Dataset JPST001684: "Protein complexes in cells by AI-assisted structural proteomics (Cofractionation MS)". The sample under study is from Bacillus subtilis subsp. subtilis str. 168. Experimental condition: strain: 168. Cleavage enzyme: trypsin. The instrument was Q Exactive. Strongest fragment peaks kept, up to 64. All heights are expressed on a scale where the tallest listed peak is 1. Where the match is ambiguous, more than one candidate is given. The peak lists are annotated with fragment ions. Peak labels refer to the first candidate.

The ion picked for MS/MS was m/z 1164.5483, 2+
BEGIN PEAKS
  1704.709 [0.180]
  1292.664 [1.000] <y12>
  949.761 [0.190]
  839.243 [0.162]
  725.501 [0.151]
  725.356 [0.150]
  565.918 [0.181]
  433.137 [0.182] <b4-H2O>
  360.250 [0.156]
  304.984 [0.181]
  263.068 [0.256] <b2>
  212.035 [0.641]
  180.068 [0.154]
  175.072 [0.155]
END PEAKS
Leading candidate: M(+15.99)DSTSANVDVPDFLSSLTGDIK
Assignment confidence: uncertain, 60%